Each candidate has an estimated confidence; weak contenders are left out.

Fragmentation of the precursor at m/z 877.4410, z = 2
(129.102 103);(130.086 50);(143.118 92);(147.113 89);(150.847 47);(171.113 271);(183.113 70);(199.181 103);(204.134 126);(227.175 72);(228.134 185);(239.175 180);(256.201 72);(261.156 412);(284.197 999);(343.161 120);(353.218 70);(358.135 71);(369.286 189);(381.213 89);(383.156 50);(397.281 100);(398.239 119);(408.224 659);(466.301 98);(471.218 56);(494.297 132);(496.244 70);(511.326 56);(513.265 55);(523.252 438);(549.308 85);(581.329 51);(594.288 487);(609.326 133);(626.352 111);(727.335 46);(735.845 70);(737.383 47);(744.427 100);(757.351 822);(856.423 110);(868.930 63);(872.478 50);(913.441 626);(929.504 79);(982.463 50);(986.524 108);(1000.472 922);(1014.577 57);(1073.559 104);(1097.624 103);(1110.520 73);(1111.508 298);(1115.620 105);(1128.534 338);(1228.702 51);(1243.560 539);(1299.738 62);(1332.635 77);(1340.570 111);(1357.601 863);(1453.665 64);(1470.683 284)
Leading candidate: IGILNDQSGVYADFGGK (99%)
Formula: C78H120N20O26; Theoretical neutral mass: 1752.8683 Da; Precursor mass error: -0.5 ppm; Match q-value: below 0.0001; Organism: Paracoccus denitrificans; Precursor neutral mass: 1752.867 Da; Order not shown by the fragments: I1-G2
Ion assignments: y1-H2O at 129.10, y1-NH3 at 130.09, a2 at 143.12, y1 at 147.11, b2 at 171.11, internal IL-CO at 199.18, y2 at 204.13, internal IL at 227.18, internal LN at 228.13, a3 at 256.20, y3 at 261.16, b3 at 284.20, internal LND at 343.16, internal NDQ at 358.14, a4 at 369.29, b4 at 397.28, internal GILN at 398.24, y4 at 408.22, internal LNDQ at 471.22, b5-NH3 at 494.30, b5 at 511.33, y5 at 523.25, y6 at 594.29, b6-NH3 at 609.33, b6 at 626.35, y14-NH3^2 at 727.34, y14^2 at 735.85, b7-NH3 at 737.38, y7 at 757.35, y8 at 856.42, precursor-NH3^2 at 868.93, y9 at 913.44, y10-H2O at 982.46, y10 at 1000.47, y11-H2O at 1110.52, y11-NH3 at 1111.51, y11 at 1128.53, y12 at 1243.56, y13-NH3 at 1340.57, y13 at 1357.60, y14-NH3 at 1453.67, y14 at 1470.68

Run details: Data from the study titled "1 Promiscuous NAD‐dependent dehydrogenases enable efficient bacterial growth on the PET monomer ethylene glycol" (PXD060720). Organism(s): Paracoccus denitrificans SD1. The protease used was trypsin. MS instrument: Orbitrap Exploris 480 | fragmentation: HCD.